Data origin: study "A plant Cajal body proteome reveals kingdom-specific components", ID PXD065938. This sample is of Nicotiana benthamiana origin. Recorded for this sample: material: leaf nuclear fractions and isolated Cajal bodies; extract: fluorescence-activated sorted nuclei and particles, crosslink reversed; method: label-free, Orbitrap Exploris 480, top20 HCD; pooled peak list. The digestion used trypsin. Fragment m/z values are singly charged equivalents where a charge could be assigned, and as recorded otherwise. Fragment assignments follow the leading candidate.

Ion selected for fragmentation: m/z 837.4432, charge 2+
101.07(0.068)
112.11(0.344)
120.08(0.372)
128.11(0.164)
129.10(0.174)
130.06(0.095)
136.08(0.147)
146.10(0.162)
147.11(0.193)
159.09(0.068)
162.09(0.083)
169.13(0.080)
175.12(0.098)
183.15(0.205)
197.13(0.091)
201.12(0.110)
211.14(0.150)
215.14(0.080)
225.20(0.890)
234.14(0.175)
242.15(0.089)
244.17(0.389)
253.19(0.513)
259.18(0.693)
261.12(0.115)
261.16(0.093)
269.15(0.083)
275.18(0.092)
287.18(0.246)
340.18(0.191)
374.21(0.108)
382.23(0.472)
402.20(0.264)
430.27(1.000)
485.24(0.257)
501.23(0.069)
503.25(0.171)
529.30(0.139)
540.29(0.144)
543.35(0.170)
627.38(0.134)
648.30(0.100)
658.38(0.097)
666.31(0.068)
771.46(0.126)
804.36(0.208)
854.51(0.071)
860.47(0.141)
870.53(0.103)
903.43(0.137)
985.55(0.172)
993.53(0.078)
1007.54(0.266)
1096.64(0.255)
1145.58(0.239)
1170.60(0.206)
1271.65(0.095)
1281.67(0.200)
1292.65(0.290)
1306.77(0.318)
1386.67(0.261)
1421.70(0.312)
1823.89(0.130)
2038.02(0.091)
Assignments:
430.27 → y4
225.20 → a2
253.19 → b2
382.23 → b3
120.08 → imm(F)
112.11 → a1
1421.70 → y12
1292.65 → y11
1145.58 → y10
804.36 → b6
183.15 → IP-28 internal
147.11 → y1
234.14 → y2
129.10 → y1-18
985.55 → y9
543.35 → y5
211.14 → IP internal
529.30 → b4
903.43 → b7
771.46 → y7
870.53 → y8
658.38 → y6
197.13 → PV internal
169.13 → PV-28 internal
Potential peptides: {"(+26.02)-LLEFC(+57.02)DVLDIPVSK": "85%"}
Mods: an acetaldehyde adduct on the N-terminus and carbamidomethylation on C5
Precursor mass error: -1.6 ppm
Matched intensity: 51%
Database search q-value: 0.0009
Order not shown by the fragments: L1-L2, P11-V12